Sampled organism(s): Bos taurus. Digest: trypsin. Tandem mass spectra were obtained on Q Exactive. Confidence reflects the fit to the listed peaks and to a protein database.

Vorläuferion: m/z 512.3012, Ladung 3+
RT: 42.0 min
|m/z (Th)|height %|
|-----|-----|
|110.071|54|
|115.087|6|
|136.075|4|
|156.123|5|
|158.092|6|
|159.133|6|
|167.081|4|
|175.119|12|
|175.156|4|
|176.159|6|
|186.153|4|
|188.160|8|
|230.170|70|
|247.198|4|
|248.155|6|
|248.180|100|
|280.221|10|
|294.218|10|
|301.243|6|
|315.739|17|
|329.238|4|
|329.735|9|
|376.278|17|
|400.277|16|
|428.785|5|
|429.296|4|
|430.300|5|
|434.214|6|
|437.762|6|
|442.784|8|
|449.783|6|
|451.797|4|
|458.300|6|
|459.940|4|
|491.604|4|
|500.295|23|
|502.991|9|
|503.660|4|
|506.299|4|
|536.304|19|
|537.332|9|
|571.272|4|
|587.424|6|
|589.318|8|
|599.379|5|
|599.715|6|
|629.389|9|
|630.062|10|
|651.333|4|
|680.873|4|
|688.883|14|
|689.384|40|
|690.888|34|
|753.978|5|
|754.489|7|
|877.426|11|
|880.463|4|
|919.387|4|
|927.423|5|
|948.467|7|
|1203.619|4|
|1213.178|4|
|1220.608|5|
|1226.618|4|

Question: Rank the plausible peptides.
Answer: [TMT6plex]-K[TMT6plex]APEDC[Carbamidomethyl]K[TMT6plex] [0.99]

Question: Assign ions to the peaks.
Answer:
230.170,cleaved tag
294.218,b1 2+
329.735,b2 2+
376.278,y1
442.784,b4 2+
500.295,b5 2+
506.299,precursor-H2O 3+
536.304,y2
587.424,b1
651.333,y3
877.426,y5
948.467,y6

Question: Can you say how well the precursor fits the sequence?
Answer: Using the theoretical m/z of 512.3004, one obtains an error of +1.6 ppm.